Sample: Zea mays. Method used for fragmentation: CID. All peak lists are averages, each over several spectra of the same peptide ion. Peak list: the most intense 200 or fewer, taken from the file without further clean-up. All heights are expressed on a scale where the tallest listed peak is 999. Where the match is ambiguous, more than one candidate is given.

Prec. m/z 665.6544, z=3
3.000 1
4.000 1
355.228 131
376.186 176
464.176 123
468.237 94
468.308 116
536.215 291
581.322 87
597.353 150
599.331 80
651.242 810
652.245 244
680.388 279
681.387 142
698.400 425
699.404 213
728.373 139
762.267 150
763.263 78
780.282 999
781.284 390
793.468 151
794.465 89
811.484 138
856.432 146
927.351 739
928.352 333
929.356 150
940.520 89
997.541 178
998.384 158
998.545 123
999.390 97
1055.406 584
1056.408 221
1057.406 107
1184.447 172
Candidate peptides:
* IVAALETLEGAFEDC[Carbamidomethyl]SGGR (confidence 99%)
Explained intensity: 94% | Residues whose order the peaks leave open: I1-A4, S16-R19
Interpreted peaks: y4 = 376.186, y5 = 536.215, y6 = 651.242, y7 = 780.282, y8 = 927.351, y8(2+) = 464.176, y9 = 998.384, y10 = 1055.406, y11 = 1184.447, b4 = 355.228, b5 = 468.308, b6 = 597.353, b7 = 698.400, b8 = 811.484, b9 = 940.520, b10 = 997.541, y7-H2O = 762.267, b7-H2O = 680.388, b8-H2O = 793.468, y6 isotope = 652.245, b7-H2O isotope = 681.387, b7 isotope = 699.404, y7-H2O isotope = 763.263, y7 isotope = 781.284, b8-H2O isotope = 794.465, y8 isotope = 928.352, y8 2nd isotope = 929.356, b10 isotope = 998.545, y9 isotope = 999.390, y10 isotope = 1056.408, y10 2nd isotope = 1057.406